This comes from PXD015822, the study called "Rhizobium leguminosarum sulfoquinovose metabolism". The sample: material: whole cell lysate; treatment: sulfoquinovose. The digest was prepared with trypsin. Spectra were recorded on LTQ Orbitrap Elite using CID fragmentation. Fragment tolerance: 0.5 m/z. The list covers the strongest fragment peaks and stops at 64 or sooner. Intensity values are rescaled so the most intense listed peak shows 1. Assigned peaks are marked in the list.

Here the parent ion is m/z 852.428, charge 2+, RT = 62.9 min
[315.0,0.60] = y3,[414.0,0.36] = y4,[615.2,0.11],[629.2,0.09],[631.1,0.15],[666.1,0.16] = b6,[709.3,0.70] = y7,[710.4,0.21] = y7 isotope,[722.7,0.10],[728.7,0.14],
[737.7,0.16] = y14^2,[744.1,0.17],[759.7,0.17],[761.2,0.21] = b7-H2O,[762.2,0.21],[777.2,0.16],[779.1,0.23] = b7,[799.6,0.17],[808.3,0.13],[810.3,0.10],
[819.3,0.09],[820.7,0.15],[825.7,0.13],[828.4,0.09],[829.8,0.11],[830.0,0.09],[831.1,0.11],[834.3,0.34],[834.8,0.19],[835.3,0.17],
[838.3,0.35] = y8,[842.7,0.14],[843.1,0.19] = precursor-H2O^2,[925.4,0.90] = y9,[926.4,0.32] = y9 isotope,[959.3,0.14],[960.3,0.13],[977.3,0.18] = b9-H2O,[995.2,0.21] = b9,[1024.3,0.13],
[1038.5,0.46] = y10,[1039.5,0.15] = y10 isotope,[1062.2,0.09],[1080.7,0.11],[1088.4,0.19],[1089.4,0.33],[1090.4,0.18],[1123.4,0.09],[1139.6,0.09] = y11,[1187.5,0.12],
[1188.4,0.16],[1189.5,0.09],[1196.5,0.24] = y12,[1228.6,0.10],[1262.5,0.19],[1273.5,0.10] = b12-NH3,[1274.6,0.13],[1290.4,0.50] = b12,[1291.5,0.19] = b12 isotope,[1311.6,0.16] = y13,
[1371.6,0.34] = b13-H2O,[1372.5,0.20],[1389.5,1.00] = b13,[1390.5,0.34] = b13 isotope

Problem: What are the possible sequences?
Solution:
* DNYDGTLSEPVVVPAK (99%)

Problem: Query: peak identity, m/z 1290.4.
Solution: The peak at m/z 1290.4 comes from b12, that is, the first 12 residues (DNYDGTLSEPVV), charge 1+.

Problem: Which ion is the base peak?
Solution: For m/z 1389.5, the assignment is b13: the first 13 residues (DNYDGTLSEPVVV), charge 1+.